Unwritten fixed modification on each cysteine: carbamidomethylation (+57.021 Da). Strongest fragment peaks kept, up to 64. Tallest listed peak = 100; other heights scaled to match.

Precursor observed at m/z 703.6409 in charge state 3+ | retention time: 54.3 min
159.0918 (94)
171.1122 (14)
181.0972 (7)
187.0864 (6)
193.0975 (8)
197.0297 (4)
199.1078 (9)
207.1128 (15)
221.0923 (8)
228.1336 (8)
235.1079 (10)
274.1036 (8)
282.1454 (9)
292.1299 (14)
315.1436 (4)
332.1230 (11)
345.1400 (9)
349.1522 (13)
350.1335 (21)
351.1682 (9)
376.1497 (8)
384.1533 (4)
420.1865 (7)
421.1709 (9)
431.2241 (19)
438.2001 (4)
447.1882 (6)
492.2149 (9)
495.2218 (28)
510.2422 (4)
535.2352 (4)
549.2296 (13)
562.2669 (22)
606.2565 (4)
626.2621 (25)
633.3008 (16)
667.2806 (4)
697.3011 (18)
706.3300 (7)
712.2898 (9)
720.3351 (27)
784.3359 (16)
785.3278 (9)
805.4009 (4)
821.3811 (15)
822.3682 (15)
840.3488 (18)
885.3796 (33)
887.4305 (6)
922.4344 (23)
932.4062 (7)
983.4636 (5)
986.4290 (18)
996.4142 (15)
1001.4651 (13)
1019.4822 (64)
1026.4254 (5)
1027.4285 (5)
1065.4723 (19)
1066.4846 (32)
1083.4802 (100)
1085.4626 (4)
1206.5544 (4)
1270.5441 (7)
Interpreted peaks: 351.17 (y3 +GM(+15.99)K), 438.20 (y4 +S), 495.22 (y5 +G), 626.26 (y6 +M), 697.30 (y7 +A), 349.15 (y7^2), 784.34 (y8 +S), 885.38 (y9 +T), 986.43 (y10 +T), 1083.48 (y11 +P), 235.11 (b2 +FS), 350.13 (b3 +D), 421.17 (b4 +A), 492.21 (b5 +A), 549.23 (b6 +G), 712.29 (b7 +Y), 840.35 (b8 +Q), 1026.43 (b9 +W), 420.19 (y4-H2O), 431.22 (y5-CH4SO), 562.27 (y6-CH4SO), 633.30 (y7-CH4SO), 720.34 (y8-CH4SO), 384.15 (y8-NH3^2), 821.38 (y9-CH4SO), 1019.48 (y11-CH4SO), 1065.47 (y11-H2O), 332.12 (b3-H2O), 207.11 (a2), 171.11 (internal PT-CO), 181.10 (internal PT-H2O), 193.10 (internal GY-CO), 199.11 (internal PT), 221.09 (internal GY), 274.10 (internal SDA), 292.13 (internal YQ), 315.14 (internal QW), 345.14 (internal SDAA), 159.09 (W immonium), 1027.43 (b9 iso1)
Leading candidate: FSDAAGYQWPTTSAMGSGM(+15.99)K, 99%
Mods: oxidation on M19
Precursor error: +1.4 ppm
Bond coverage: 16 of 19
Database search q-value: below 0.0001
Protein match: Glucose-6-phosphate 1-dehydrogenase (SMACR_04606, A0A8S8ZYY3)
Location: 486-505
Protein's organism: Sordaria macrospora
Measured neutral mass: 2107.901 Da
Stretches of unproven order: F1-S2, G18-K20

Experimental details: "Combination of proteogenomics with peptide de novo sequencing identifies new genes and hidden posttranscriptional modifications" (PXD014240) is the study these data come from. This one is from Sordaria macrospora. Recorded for this sample: strain: R19027 (wild type); genotype: wild type; genome: PRJNA391581; material: mycelium; time: 7 days; medium: BMM liquid medium; method: trypsin digestion, pH 8. Protease used: trypsin.